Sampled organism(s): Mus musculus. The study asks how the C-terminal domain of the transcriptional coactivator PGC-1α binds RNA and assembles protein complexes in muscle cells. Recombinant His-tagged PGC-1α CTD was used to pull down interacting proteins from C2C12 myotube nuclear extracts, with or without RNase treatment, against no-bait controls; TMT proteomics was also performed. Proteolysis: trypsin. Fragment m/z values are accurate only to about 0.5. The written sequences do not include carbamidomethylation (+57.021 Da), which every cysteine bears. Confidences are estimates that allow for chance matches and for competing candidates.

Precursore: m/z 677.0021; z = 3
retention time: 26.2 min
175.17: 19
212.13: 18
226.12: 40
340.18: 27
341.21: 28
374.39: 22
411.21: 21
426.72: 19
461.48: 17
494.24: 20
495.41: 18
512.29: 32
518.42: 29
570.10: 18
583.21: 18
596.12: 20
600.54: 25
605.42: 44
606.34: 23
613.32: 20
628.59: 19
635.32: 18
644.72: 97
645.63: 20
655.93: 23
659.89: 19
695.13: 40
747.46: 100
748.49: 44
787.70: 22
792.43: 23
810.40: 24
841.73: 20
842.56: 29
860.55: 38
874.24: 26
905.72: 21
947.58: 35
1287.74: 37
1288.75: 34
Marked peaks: 175.17 is y1, 518.42 is y4, 605.42 is y5, 747.46 is y7, 374.39 is y7++, 860.55 is y8, 947.58 is y9, 596.12 is y11++, 1287.74 is y12, 644.72 is y12++, 695.13 is y13++, 787.70 is y15++, 600.54 is y17+++, 613.32 is a6, 842.56 is y8-H2O or y16-H2O++, 606.34 is y5 M+1, 748.49 is y7 M+1, 1288.75 is y12 M+1
Leading candidate: ETPQNATPNESLAASSQKR
P(correct): 0.99
Mods: none
Molecular formula: C82H137N27O33
Calculated monoisotopic mass: 2027.9872 Da
Mass error: -1.3 ppm
Intensity explained: 58%
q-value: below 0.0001
Protein's organism: Mus musculus
Observed mass: 2027.984 Da
Order not fixed by the main ion series: E1-T2, P3-Q4, N5-A6, N9-E10, S16-K18